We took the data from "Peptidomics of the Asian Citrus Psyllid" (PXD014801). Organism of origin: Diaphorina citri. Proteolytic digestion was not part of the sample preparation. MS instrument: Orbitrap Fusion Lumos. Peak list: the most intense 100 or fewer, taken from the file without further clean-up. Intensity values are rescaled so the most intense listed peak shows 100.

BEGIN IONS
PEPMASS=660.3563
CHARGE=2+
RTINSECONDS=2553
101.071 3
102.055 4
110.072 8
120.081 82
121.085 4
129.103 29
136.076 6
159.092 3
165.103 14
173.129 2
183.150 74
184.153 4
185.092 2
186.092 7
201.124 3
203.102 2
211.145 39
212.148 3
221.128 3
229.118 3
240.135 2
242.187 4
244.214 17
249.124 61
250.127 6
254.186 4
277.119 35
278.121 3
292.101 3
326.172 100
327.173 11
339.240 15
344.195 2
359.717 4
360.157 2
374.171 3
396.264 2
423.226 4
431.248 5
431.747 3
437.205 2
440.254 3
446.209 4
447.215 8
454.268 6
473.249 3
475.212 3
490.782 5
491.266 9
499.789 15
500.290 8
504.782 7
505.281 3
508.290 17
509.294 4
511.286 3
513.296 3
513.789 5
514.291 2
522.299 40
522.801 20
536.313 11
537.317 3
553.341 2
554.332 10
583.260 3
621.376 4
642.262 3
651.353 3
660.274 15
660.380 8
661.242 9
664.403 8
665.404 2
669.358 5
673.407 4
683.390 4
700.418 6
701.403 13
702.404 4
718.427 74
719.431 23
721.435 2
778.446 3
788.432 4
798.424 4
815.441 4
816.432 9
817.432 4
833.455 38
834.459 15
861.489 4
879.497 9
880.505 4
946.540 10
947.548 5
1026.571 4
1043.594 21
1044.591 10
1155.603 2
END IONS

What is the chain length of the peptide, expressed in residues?
A total of 12 residues.

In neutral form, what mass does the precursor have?
First m/z − 1.00728, then × 2: 1318.698 Da.

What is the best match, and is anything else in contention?
FEPLDPLKGGTF-(-0.98), 99%

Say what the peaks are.
165.103: y1; 508.290: y5; 621.376: y6; 718.427: y7; 359.717: y7^2+; 833.455: y8; 946.540: y9; 1043.594: y10; 522.299: y10^2+; 277.119: b2; 374.171: b3; 1155.603: b11; 491.266: y5-NH3; 700.418: y7-H2O; 701.403: y7-NH3; 815.441: y8-H2O; 816.432: y8-NH3; 1026.571: y10-NH3; 513.296: y10-H2O^2+; 513.789: y10-NH3^2+; 249.124: a2; 651.353: precursor-H2O^2+; 183.150: int PL-CO; 201.124: int LD-CO; 211.145: int PL; 229.118: int LD; 242.187: int LK; 326.172: int PLD; 339.240: int PLK; 344.195: int KGGT; 396.264: int PLKG; 423.226: int PLDP; 454.268: int DPLK; 536.313: int PLDPL; 554.332: int PLKGGT; 664.403: int PLDPLK; 102.055: E immonium; 120.081: F immonium; 121.085: F immonium 13C; 184.153: int PL-CO 13C; 212.148: int PL 13C; 250.127: a2 13C; 278.121: b2 13C; 327.173: int PLD 13C; 509.294: y5 13C; 514.291: y10-NH3^2+ 13C; 522.801: y10^2+ 13C; 537.317: int PLDPL 13C; 665.404: int PLDPLK 13C; 702.404: y7-NH3 13C; 719.431: y7 13C; 817.432: y8-NH3 13C; 834.459: y8 13C; 947.548: y9 13C; 1044.591: y10 13C

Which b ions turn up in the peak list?
b2, b3 and b11.

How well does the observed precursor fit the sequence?
Referenced to the computed m/z of 660.3533, the error is +4.5 ppm.

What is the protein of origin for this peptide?
Neuropeptide PDF (A0A2U9PFS5), residues 87 to 98; the same sequence is also encoded elsewhere (other genes: 1).

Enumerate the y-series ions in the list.
y1, y5, y6, y7, y8, y9 and y10.